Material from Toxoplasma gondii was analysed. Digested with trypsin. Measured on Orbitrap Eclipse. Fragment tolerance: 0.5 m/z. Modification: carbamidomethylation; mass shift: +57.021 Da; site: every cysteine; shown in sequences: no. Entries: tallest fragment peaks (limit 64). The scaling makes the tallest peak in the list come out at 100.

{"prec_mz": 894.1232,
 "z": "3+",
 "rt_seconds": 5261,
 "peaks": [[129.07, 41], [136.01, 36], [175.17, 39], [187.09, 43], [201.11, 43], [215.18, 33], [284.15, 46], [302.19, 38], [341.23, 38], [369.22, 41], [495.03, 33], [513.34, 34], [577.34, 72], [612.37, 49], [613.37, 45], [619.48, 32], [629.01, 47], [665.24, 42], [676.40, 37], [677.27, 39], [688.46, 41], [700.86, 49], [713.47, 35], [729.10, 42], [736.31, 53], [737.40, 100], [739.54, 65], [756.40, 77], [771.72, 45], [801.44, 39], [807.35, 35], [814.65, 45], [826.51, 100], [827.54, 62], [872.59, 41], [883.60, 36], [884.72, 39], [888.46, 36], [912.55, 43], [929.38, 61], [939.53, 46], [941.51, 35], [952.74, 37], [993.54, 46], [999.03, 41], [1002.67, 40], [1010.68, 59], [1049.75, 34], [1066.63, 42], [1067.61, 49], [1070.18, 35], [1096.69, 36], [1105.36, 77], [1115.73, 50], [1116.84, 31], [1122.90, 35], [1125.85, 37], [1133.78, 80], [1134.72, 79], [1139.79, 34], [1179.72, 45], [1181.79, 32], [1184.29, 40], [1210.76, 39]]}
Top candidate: TLSLGPQESNSVDAAAEALSGLSLHGR
Reliability: high
PTMs: none
Elemental formula: C112H186N34O42
Theoretical neutral mass: 2679.3464 Da
Mass error: +0.5 ppm
Explained intensity: 27%
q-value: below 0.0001
Protein match: Uncharacterized protein (TGME49_253910, S8GIT6)
Residues: 596-622
What each peak is: 826.51 = y8 or b8 | 1133.78 = y23++ | 1105.36 = y22++ | 739.54 = y7 | 1010.68 = y10 | 939.53 = y9 | 771.72 = b16++ | 369.22 = y3 | 677.27 = y14++ | 175.17 = y1 | 1210.76 = y12 | 884.72 = y18++ | 302.19 = b3 | 888.46 = precursor-H2O+++ | 1139.79 = y11 | 215.18 = b2